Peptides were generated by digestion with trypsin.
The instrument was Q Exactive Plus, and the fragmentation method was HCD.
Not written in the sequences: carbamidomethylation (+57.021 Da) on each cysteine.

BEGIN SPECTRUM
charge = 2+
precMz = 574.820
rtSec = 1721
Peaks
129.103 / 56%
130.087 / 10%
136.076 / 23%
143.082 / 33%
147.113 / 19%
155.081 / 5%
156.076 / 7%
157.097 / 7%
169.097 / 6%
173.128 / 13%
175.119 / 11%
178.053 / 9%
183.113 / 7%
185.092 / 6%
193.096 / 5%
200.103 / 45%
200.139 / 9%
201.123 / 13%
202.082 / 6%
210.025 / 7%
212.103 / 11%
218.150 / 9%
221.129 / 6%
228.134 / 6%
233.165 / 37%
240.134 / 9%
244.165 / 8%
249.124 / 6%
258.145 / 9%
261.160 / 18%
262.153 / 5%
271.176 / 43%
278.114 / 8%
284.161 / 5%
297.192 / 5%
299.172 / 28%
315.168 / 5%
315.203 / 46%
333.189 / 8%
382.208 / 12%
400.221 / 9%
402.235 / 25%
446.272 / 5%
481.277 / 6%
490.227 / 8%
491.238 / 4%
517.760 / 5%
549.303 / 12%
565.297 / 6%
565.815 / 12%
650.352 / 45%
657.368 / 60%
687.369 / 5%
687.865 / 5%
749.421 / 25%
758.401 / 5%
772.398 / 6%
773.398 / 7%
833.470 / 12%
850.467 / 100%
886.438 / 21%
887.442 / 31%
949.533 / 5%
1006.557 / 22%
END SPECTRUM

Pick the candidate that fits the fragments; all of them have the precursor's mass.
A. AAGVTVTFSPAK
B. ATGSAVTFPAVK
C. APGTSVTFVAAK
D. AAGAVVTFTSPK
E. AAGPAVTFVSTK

A (AAGVTVTFSPAK).

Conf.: 0.99
Peak identities: 147.113: y1+; 218.150: y2+; 315.203: y3+; 402.235: y4+; 549.303: y5+; 650.352: y6+; 749.421: y7+; 850.467: y8+; 949.533: y9+; 1006.557: y10+; 143.082: b2+; 200.103: b3+; 299.172: b4+; 400.221: b5+; 129.103: y1-H2O+; 130.087: y1-NH3+; 200.139: y2-H2O+; 201.123: y2-NH3+; 297.192: y3-H2O+; 382.208: b5-H2O+; 481.277: b6-H2O+; 271.176: a4+; 565.815: p-H2O++; 157.097: internal GV; 169.097: internal PA; 185.092: internal SP; 221.129: internal TF-CO; 228.134: internal AGV; 240.134: internal GVT-H2O; 249.124: internal TF; 258.145: internal GVT
Probable co-eluting peptide: LFNDPNIASR, 2+, precursor 573.80. Ions: 175.119: y1+; 261.160: b2+; 262.153: y2+; 333.189: y3+; 446.272: y4+; 490.227: b4+; 657.368: y6+; 772.398: y7+; 886.438: y8+